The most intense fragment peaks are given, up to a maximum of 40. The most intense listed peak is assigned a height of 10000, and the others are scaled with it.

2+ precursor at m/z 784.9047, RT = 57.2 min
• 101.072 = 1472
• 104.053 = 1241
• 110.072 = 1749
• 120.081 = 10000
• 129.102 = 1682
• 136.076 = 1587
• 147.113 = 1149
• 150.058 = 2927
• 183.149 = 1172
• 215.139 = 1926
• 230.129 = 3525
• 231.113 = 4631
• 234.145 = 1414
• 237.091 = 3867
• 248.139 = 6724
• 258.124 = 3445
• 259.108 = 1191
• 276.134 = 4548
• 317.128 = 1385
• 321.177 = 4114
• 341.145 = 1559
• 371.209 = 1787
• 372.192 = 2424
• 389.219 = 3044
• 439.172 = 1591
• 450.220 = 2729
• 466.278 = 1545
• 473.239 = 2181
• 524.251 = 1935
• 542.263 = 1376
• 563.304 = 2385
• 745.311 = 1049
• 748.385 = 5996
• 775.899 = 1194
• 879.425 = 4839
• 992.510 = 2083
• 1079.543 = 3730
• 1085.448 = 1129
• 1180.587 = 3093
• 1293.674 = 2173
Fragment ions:
imm F: 120.081
a2: 248.139
y7: 748.385
y8: 879.425
b2: 276.134
y3: 321.177
y10: 1079.543
b2-H2O: 258.124
y11: 1180.587
b3: 389.219
y4: 450.220
b3-NH3: 372.192
y5: 563.304
b4-NH3: 473.239
y12: 1293.674
y9: 992.510
LT internal: 215.139
b3-H2O: 371.209
y1-H2O: 129.102
a1: 101.072
y2: 234.145
MGQ internal: 317.128
imm M: 104.053
p-H2O^2: 775.899
b2-NH3: 259.108
y1: 147.113
Putative peptide: QFLTSLMGQLESSK
Match probability: 0.99
Mods: none | Elemental formula: C68H113N17O23S | Monoisotopic mass: 1567.7916 Da | Intensity explained: 72% | Bond coverage: 11 of 13 | Observed mass: 1567.795 Da

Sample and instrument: The sample was obtained from Macrostomum lignano. Recorded for this sample: strain: DV1; material: tail tissue; extract: deglycosylated. The enzyme used for digestion was trypsin. Peptides were fragmented with HCD and the spectra were recorded on Q Exactive.